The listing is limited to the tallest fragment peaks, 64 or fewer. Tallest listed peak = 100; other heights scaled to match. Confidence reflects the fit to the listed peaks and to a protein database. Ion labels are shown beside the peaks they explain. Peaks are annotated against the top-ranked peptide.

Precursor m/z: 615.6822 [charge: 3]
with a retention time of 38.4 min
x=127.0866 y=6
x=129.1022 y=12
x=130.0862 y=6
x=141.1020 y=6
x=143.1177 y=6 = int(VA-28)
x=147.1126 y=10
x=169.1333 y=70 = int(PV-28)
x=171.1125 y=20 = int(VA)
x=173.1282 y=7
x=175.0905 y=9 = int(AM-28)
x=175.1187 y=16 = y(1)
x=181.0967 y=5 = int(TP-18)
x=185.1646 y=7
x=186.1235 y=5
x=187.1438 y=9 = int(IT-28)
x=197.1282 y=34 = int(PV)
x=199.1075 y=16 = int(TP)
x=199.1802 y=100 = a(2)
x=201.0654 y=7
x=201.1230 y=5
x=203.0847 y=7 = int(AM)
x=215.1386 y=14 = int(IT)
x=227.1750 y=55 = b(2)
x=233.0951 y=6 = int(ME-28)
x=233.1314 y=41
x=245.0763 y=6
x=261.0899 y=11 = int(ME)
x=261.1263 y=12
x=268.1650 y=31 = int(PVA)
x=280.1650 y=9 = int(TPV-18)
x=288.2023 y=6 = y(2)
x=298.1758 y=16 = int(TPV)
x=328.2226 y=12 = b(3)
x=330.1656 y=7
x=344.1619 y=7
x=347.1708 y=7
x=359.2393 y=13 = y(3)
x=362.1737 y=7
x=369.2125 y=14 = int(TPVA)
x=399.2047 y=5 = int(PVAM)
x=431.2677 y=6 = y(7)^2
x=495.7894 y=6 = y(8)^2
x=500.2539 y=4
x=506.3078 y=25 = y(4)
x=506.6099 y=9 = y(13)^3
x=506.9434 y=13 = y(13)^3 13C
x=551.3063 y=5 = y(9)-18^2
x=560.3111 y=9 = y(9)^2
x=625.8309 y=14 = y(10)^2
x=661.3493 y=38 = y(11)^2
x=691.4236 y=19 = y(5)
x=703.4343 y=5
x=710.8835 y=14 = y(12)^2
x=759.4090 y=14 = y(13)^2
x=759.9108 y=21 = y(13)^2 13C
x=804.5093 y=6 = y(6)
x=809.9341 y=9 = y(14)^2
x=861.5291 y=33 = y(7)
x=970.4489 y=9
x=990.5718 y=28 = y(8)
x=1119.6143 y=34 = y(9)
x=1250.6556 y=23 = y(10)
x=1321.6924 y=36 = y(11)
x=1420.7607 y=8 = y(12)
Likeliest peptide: LITPVAMEEGLK(+57.02)FAIR (0.90)
Theoretical neutral mass: 1844.0230 Da; Mass error: +1.0 ppm; Intensity explained: 83%; Bonds covered: 14 of 15; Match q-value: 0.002

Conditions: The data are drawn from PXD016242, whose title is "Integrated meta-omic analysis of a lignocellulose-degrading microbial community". Cells separated from substrate by centrifugation, bead-beating lysis, SDS-PAGE with each lane cut into 16 slices, in-gel trypsin digestion, C18 desalting; nanoLC-MS/MS on Q Exactive, 90 min gradient, data-dependent top-10, label-free quantification. Sample conditions: organism: SEM1b microbial consortium (Ruminiclostridium thermocellum, Coprothermobacter proteolyticus, Methanothermobacter thermautotrophicus and others); material: cells from culture; medium: spruce cellulose medium; time: 13 h. Protein cleavage by trypsin. For these measurements the instrument was Q Exactive and fragmentation was done by HCD.